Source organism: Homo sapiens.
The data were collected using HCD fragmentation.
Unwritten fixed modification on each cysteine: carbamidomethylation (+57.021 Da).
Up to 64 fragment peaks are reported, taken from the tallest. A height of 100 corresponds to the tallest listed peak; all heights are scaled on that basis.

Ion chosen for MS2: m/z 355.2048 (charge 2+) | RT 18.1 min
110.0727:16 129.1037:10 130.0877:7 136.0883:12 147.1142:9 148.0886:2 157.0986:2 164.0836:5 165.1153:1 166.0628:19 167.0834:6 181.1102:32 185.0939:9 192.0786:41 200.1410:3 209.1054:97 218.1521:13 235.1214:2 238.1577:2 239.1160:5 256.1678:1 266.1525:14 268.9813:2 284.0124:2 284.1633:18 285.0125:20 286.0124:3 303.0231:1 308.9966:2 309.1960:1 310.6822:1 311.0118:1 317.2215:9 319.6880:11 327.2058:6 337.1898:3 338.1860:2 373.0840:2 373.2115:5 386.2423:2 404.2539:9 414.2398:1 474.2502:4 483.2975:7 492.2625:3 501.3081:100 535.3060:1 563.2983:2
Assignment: AHPSVAK (prob. 99%)
Monoisotopic mass: 708.3919 Da | Mass error: +4.5 ppm | Bonds covered: 6 of 6 | Protein match: BAG family molecular chaperone regulator 5 (BAG5, Q9UL15) | Protein positions: 179-185 | Protein's organism: Homo sapiens | Order taken from the database: none
Fragment ions: 147.1142 -> y1 | 218.1521 -> y2 | 317.2215 -> y3 | 404.2539 -> y4 | 501.3081 -> y5 | 319.6880 -> y6(2+) | 209.1054 -> b2 | 492.2625 -> b5 | 563.2983 -> b6 | 129.1037 -> y1-18 | 130.0877 -> y1-17 | 200.1410 -> y2-18 | 386.2423 -> y4-18 | 483.2975 -> y5-18 | 310.6822 -> y6-18(2+) | 474.2502 -> b5-18 | 181.1102 -> a2 | 535.3060 -> a6 | 157.0986 -> int(PS-28) | 167.0834 -> int(PS-18) | 185.0939 -> int(PS) | 235.1214 -> int(HP) | 266.1525 -> int(PSV-18) | 284.1633 -> int(PSV) | 110.0727 -> H immonium